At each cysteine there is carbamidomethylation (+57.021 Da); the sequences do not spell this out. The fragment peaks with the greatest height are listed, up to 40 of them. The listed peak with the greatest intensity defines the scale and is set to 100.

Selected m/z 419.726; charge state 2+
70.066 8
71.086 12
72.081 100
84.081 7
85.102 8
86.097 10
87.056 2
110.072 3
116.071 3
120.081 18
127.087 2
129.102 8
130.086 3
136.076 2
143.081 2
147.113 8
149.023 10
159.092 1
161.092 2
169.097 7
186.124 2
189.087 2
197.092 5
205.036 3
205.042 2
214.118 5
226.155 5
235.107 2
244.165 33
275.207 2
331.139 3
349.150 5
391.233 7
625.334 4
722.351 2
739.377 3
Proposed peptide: VNSFFPK
Estimated confidence: 0.99
Molecular formula: C41H59N9O10 | Monoisotopic mass: 837.4385 Da | Observed mass: 837.437 Da | Stretches of unproven order: S3-F4
Identified fragments:
| m/z | ion |
|---|---|
| 70.07 | Imm-P |
| 72.08 | Imm-V |
| 84.08 | Imm-K-NH3 |
| 87.06 | Imm-N |
| 120.08 | Imm-F |
| 129.10 | y1-H2O |
| 130.09 | y1-NH3 |
| 147.11 | y1 |
| 186.12 | a2 |
| 197.09 | b2-NH3 |
| 214.12 | b2 |
| 226.16 | y2-H2O |
| 235.11 | internal-SF |
| 244.17 | y2 |
| 331.14 | internal-NSF-H2O |
| 349.15 | internal-NSF |
| 391.23 | y3 |
| 625.33 | y5 |
| 722.35 | y6-NH3 |
| 739.38 | y6 |

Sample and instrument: The digestion used trypsin. These spectra were measured on Q Exactive.